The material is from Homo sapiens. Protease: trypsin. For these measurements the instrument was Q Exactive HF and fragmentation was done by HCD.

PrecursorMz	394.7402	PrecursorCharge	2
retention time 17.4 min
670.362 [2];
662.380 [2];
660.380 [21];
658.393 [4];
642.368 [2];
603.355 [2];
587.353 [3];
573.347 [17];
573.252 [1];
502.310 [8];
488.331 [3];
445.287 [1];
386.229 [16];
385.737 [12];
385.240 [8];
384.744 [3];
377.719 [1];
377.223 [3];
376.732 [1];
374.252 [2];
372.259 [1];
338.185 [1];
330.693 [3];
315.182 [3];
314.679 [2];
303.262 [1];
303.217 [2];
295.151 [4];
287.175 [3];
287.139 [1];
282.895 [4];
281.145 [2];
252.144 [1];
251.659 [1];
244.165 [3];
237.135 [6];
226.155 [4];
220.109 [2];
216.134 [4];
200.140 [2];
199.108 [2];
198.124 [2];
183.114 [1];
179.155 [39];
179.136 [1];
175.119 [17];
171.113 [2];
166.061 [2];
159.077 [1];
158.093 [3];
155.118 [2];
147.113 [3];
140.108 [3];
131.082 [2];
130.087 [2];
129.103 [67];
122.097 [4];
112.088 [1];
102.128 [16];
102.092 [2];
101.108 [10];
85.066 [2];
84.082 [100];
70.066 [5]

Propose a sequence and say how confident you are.
KSAGAAKR 99%

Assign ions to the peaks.
84.082 = K-NH3 immonium; 101.108 = a1; 112.088 = R-NH3 immonium; 158.093 = y1-NH3; 175.119 = y1; 198.124 = b2-H2O; 199.108 = b2-NH3; 216.134 = b2; 251.659 = y5²⁺; 287.175 = b3; 303.217 = y2; 330.693 = y7²⁺; 374.252 = y3; 385.737 = p-H2O²⁺; 386.229 = p-NH3²⁺; 445.287 = y4; 502.310 = y5; 573.347 = y6; 642.368 = y7-H2O; 660.380 = y7

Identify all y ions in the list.
y1, y2, y3, y4, y5, y6 and y7.